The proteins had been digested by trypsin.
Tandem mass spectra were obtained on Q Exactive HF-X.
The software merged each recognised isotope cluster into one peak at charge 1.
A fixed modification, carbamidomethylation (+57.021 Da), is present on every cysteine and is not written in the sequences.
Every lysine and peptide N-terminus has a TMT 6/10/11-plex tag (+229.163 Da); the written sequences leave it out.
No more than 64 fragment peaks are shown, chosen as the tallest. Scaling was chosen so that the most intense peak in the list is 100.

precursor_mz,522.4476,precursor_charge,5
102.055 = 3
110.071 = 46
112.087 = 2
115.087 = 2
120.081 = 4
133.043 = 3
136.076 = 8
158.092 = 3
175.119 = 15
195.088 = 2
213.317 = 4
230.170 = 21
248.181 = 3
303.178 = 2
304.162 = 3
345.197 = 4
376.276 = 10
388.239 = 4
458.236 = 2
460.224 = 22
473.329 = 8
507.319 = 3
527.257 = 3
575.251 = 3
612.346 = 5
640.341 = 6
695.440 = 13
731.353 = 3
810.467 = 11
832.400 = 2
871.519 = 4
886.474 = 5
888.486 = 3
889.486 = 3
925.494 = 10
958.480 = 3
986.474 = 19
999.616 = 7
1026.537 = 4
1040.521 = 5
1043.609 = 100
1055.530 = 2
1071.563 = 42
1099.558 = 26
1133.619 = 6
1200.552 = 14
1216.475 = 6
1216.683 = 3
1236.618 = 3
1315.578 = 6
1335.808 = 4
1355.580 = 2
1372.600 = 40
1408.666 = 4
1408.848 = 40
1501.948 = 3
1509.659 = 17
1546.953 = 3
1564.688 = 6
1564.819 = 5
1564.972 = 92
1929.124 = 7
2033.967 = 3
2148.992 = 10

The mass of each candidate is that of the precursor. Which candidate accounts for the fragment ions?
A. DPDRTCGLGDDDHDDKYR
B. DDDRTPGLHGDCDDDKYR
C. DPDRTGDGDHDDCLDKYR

Candidate B.

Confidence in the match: 0.99
Fragment annotation:
y1 175.119
y3 695.440
y4 810.467
y5 925.494
y6 1040.521
y7 1200.552
y8 1315.578
y9 1372.600
y10 1509.659
y15 2033.967
y16 2148.992
b1 345.197
b2 460.224
b3 575.251
b4 731.353
b5 832.400
b7 986.474
b8 1099.558
b9 1236.618
b11 1408.666
y1-NH3 158.092
y9-NH3 1355.580
a7 958.480
a8 1071.563
immonium H 110.071
immonium R-NH3 112.087
immonium C(cam) 133.043
immonium Y 136.076
tag ion 230.170